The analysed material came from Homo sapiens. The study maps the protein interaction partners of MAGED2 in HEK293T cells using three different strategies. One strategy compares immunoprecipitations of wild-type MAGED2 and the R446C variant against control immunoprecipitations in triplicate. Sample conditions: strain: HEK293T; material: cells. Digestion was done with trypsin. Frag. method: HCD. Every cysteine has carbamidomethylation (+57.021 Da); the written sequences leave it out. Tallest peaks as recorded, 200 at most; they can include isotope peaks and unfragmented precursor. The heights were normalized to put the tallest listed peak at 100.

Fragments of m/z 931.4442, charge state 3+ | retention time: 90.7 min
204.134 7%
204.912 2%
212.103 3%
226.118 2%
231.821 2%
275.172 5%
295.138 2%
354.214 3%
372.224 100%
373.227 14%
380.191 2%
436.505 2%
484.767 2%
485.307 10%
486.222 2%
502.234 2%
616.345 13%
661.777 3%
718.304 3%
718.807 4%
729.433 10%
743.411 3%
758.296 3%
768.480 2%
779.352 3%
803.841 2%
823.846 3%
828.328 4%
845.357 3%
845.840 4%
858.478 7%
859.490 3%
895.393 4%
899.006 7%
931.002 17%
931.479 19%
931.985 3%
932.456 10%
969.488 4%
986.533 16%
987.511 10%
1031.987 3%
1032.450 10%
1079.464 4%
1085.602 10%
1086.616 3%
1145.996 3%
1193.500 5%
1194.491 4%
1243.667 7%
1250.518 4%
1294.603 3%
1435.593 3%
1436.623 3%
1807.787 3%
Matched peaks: 204.134 is y2+ +GK, 275.172 is y3+ +A, 372.224 is y4+ +P, 485.307 is y5+ +I, 616.345 is y6+ +M, 729.433 is y7+ +I, 858.478 is y8+ +E, 986.533 is y9+ +Q, 1085.602 is y10+ +V, 1243.667 is y12+ +GT, 212.103 is b3+ +GGP, 779.352 is b8+, 1079.464 is b11+ +DNA, 1193.500 is b12+ +N, 1250.518 is b13+ +G, 1435.593 is b15+ +GQ, 718.304 is b15++, 803.841 is b17++ +NG, 1032.450 is b21++, 354.214 is y4-H2O+, 484.767 is y9-H2O++, 845.357 is b18-H2O++, 845.840 is b18-NH3++, 1145.996 is b23-NH3++, 226.118 is internal-PAG, 502.234 is internal-QEIM, 373.227 is y4+ M+1, 718.807 is b15++ M+1
Proposed peptide: GGPPGQ(+0.98)FHDNANGGQNGTVQEIMIPAGK
Confidence in the match: 65%
Alternative assignments: GGPPGQFHDNAN(+0.98)GGQNGTVQEIMIPAGK (prob. 15%); GGPPGQFHDN(+0.98)ANGGQNGTVQEIMIPAGK (prob. 15%)
Too few site-determining ions to place the modification firmly.
Precursor neutral mass: 2791.311 Da